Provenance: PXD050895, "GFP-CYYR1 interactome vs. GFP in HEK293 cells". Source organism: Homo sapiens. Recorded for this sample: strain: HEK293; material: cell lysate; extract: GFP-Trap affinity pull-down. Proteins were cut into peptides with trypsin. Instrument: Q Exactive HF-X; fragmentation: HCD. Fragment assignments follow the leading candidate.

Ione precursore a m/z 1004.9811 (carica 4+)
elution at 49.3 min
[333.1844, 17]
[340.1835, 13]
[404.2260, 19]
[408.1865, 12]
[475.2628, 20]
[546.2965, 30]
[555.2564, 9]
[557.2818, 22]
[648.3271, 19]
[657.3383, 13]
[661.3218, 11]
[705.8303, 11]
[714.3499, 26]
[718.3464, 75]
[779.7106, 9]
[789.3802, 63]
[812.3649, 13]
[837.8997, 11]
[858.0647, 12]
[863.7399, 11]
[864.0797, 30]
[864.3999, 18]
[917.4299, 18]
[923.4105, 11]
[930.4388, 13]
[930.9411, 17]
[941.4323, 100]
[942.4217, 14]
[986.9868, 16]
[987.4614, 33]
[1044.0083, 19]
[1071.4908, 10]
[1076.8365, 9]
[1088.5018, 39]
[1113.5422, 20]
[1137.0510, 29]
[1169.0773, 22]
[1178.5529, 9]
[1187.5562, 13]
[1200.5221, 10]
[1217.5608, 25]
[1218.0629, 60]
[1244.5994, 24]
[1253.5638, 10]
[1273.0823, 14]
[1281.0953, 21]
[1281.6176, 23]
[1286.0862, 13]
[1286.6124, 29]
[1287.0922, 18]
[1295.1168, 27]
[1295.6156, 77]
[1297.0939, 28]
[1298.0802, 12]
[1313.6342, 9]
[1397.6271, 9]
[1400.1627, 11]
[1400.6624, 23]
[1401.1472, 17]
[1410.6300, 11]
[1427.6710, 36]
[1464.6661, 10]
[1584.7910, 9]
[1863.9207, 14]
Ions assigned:
y3 +SAR	333.1844
y4 +A	404.2260
y5 +A	475.2628
y7 +DA	661.3218
y8 +G	718.3464
y9 +A	789.3802
y10 +Q	917.4299
y12 +GN	1088.5018
y13 +E	1217.5608
y15 +PI	1427.6710
y15++	714.3499
b4	546.2965
b14++	837.8997
b16++ +GQ	930.4388
b17++ +L	986.9868
b18++ +N	1044.0083
b20++ +GE	1137.0510
b21++ +T	1187.5562
b22++ +N	1244.5994
b23++ +T	1295.1168
b23+++	863.7399
b25++ +PI	1400.1627
y12-NH3	1071.4908
y13-NH3	1200.5221
y14-NH3	1313.6342
y15-NH3	1410.6300
y15-NH3++	705.8303
b5-NH3	657.3383
b9-H2O	1113.5422
b9-H2O++	557.2818
b21-H2O++	1178.5529
b23-H2O++	1286.0862
b23-NH3++	1286.6124
int(PIE)	340.1835
b23+++ M+1	864.0797
b16++ M+1	930.9411
b23++ M+1	1295.6156
b25++ M+1	1400.6624
Possible identities: {"FREIQQELSSGRNEGQLNGETNTPIEGNQAGDAAASAR selected as M+1": "very likely"}
Modifications: none; Monoisotopic mass: 4014.9016 Da; Matched intensity: 62%; Protein match: Protein SON (SON, P18583); Residues: 17-54; Species: Homo sapiens